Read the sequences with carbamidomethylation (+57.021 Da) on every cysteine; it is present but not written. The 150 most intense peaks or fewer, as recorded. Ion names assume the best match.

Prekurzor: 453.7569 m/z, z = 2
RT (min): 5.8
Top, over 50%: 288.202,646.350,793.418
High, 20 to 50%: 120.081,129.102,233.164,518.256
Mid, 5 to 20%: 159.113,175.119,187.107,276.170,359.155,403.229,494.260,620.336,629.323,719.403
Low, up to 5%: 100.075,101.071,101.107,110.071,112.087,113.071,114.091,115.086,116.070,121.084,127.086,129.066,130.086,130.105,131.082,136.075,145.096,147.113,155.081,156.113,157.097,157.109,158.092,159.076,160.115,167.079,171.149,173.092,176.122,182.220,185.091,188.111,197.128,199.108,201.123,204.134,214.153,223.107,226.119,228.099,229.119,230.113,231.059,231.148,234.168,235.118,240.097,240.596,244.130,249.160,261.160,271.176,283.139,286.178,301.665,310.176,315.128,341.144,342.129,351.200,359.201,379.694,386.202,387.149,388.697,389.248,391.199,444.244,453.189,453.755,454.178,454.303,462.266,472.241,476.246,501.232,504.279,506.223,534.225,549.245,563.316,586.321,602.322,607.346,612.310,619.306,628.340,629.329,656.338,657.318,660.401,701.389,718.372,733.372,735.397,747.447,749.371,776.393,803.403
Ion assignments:
* 175.119 = y1 +R
* 288.202 = y2 +I
* 403.229 = y3 +D
* 518.256 = y4 +D
* 646.350 = y5 +K
* 793.418 = y6 +F
* 261.160 = b2 +LF
* 504.279 = b4 +KD
* 619.306 = b5 +D
* 157.109 = y1-H2O
* 158.092 = y1-NH3
* 271.176 = y2-NH3
* 386.202 = y3-NH3
* 501.232 = y4-NH3
* 628.340 = y5-H2O
* 629.323 = y5-NH3
* 776.393 = y6-NH3
* 388.697 = y6-NH3^2
* 244.130 = b4-NH3^2
* 233.164 = a2
* 453.755 = p^2
* 201.123 = internal DI-CO
* 229.119 = internal DI
* 231.059 = internal DD
* 276.170 = internal FK
* 359.155 = internal KDD
* 391.199 = internal FKD
* 472.241 = internal KDDI
* 506.223 = internal FKDD
* 101.107 = imm(K)
* 112.087 = imm(R-NH3)
* 120.081 = imm(F)
* 121.084 = imm(F)+i
* 176.122 = y1+i
* 234.168 = a2+i
Best candidate: LFKDDIR [near certain, 99%]
Mods: none; Molecular formula: C41H67N11O12; Monoisotopic mass: 905.4971 Da; Intensity explained: 70%; Cleavages seen: 6 of 6; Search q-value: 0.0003; Measured neutral mass: 905.499 Da; Stretches of unproven order: none

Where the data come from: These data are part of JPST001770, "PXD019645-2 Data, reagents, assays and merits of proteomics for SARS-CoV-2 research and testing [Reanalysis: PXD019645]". The proteins had been digested by trypsin. Recorded on Orbitrap Fusion Lumos.